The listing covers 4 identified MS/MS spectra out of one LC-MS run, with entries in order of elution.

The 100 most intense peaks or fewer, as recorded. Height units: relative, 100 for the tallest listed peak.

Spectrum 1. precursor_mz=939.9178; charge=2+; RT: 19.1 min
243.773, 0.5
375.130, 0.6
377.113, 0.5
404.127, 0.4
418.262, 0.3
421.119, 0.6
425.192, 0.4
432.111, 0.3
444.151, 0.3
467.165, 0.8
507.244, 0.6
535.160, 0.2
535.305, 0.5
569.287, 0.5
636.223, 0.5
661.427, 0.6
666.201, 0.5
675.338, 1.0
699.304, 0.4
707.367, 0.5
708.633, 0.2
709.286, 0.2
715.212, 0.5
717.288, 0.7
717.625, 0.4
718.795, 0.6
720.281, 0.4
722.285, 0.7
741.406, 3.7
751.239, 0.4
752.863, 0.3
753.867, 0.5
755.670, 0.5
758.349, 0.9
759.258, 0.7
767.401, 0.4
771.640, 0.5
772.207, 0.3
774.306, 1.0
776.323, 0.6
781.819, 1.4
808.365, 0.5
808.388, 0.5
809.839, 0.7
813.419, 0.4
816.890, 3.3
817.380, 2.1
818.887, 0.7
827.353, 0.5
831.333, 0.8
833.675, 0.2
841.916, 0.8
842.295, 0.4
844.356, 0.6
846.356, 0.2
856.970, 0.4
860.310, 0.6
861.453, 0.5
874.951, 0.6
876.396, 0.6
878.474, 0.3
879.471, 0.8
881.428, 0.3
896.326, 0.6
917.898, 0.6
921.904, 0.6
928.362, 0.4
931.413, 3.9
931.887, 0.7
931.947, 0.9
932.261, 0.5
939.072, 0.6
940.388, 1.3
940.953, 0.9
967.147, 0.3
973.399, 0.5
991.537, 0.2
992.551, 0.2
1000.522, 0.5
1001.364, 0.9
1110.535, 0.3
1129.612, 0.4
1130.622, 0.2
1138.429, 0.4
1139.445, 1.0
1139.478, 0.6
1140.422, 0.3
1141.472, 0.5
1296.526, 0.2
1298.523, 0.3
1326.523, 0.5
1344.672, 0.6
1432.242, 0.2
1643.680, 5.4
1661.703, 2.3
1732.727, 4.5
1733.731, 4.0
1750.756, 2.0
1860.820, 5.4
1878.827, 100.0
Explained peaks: b13-H2O at 1643.680, b14 at 1732.727, b14 iso1 at 1733.731, prec-NH3(2+) at 931.413, y6 at 741.406, y13(2+) at 816.890, b13 at 1661.703, b12(2+) at 781.819, b11-H2O(2+) at 722.285, y11 at 1344.672, b3 at 375.130, b6 at 751.239, y7 at 878.474, y12(2+) at 752.863, b4 at 535.160
Peptide: MDQC[Carbamidomethyl]ESHLHWHTVAK
Est. probability: 0.90
Mass error: -4.8 ppm
Share of listed intensity explained: 17%
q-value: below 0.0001

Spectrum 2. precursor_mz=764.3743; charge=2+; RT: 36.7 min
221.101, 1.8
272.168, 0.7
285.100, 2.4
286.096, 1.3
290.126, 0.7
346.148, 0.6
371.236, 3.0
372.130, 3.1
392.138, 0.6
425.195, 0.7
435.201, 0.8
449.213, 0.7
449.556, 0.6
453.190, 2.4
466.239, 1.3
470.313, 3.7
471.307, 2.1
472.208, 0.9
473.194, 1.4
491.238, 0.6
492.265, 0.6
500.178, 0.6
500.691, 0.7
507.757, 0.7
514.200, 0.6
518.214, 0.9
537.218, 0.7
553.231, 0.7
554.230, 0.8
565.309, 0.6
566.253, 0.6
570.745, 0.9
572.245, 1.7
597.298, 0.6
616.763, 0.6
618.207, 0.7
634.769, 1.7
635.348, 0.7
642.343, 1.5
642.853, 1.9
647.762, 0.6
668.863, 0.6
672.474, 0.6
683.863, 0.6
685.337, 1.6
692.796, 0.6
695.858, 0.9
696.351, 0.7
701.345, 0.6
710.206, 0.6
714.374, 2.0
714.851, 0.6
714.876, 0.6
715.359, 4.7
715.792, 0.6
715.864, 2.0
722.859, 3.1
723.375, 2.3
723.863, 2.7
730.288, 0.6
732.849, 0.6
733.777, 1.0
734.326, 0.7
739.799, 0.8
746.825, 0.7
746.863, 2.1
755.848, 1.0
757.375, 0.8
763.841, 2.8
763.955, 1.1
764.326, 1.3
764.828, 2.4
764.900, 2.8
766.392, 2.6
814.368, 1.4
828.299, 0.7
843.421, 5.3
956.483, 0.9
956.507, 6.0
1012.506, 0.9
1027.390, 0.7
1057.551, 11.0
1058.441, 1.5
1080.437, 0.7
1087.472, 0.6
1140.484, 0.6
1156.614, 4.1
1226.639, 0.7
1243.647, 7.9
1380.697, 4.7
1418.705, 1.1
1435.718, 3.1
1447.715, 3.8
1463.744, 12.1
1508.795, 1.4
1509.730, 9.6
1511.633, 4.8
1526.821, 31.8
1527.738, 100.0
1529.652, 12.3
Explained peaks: prec at 1527.738, y9 at 1057.551, y11 at 1243.647, y8 at 956.507, y7 at 843.421, y12 at 1380.697, y10 at 1156.614, y4 at 470.313, b3 at 372.130, y3 at 371.236, b2 at 285.100, b4-H2O at 453.190, y6 at 714.374, b2-CH4SO at 221.101, b5 at 572.245, b6 at 685.337, b9 at 1058.441, b7 at 814.368, prec-NH3(2+) at 755.848, b8(2+) at 472.208, b5-H2O at 554.230, y11-NH3 at 1226.639, y6-H2O at 696.351
Peptide: M[Oxidation]HSVTLEEDVPVR
Est. probability: 0.99
Mass error: -3.8 ppm
Share of listed intensity explained: 52%
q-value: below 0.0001

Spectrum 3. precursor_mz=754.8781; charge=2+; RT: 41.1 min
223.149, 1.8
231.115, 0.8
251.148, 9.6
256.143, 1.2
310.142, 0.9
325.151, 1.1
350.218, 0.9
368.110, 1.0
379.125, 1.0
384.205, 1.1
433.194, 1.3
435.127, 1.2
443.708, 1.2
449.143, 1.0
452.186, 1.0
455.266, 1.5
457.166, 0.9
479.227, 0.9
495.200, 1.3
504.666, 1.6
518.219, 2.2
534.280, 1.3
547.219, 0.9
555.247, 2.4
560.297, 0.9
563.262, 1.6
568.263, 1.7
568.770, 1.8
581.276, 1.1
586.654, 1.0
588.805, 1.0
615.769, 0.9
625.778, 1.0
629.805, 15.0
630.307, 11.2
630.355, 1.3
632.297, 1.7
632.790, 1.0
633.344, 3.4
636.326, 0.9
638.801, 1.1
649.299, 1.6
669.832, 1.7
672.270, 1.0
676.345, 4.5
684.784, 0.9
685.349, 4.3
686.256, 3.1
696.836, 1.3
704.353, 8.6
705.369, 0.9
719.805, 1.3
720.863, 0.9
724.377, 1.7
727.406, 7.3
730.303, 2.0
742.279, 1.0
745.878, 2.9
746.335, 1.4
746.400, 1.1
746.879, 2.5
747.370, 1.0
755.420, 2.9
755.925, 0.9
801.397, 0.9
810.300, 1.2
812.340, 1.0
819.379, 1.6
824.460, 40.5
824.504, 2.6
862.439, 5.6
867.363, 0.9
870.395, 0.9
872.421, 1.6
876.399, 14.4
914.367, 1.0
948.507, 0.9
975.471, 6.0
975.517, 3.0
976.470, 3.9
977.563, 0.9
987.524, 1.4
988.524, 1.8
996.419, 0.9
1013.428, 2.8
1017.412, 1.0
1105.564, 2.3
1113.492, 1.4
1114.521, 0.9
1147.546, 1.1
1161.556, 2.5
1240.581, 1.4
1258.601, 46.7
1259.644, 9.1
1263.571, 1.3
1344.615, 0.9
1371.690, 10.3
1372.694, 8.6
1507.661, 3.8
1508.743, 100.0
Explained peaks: prec at 1508.743, y12 at 1258.601, y12(2+) at 629.805, y9 at 876.399, y12(2+) iso1 at 630.307, y13 at 1371.690, b2 at 251.148, y7 at 704.353, y13 iso1 at 1372.694, y10 at 975.471, y10 iso1 at 976.470, b5 at 633.344, prec-H2O(2+) at 745.878, y11 at 1161.556, b12(2+) at 632.297, y8 at 819.379, y12-H2O at 1240.581, b12 at 1263.571, b4 at 534.280, y11(2+) at 581.276, b13-H2O at 1344.615, y10-H2O(2+) at 479.227, y5 at 560.297
Peptide: HLPWVGDGSNAEVK
Est. probability: 0.99
Mass error: -0.2 ppm
Share of listed intensity explained: 60%
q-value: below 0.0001
Likely interfering peptide: YAQC[Carbamidomethyl]YPPGTPSLR [z=2] - y6 at 630.355, b5 at 686.256, y7 at 727.406, y8 at 824.460, y9 at 987.524, y10 at 1147.546

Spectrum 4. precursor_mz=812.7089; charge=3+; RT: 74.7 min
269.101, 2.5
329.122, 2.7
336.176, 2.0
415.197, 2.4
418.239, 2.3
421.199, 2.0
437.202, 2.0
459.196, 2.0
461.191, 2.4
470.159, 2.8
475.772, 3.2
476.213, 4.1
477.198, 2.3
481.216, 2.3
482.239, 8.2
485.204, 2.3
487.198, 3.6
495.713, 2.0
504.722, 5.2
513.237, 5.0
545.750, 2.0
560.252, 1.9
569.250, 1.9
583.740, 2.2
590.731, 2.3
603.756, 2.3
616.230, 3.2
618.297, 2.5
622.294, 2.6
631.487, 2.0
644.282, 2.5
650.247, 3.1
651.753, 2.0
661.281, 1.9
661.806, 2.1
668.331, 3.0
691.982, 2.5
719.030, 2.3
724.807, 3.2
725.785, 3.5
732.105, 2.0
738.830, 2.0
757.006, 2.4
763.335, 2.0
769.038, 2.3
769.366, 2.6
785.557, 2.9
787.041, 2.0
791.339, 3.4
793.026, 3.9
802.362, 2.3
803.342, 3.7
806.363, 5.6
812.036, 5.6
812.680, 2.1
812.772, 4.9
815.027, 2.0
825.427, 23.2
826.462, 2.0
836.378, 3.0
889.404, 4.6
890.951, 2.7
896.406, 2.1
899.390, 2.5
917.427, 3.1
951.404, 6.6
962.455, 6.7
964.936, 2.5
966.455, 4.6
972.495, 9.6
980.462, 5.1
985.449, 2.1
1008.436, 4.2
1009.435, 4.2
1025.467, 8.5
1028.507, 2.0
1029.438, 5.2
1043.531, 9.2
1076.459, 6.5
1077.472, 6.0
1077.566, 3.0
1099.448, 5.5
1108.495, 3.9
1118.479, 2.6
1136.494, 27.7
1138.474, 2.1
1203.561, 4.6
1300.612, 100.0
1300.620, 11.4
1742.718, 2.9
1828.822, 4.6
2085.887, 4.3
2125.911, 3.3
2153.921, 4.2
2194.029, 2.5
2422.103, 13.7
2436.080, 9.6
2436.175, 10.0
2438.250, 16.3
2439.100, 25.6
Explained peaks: b11 at 1136.494, y7 at 825.427, y11 at 1300.620, y8 at 972.495, prec at 2436.080, y9 at 1043.531, y4 at 482.239, b9 at 951.404, b10(2+) at 504.722, y10 at 1203.561, b10 iso1 at 1009.435, b10 at 1008.436, b9(2+) at 476.213, b20-NH3(2+) at 1108.495, b8 at 836.378, b11-H2O at 1118.479, b6-NH3 at 618.297, b10-H2O(2+) at 495.713
Peptide: KQTYGGNSDGQPC[Carbamidomethyl]AFPFVFMGK
Est. probability: 0.90
Mass error: +0.4 ppm
Share of listed intensity explained: 26%
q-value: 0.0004

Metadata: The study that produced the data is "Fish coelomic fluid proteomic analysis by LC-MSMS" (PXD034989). Proteins were cut into peptides with trypsin. The data come from timsTOF Pro.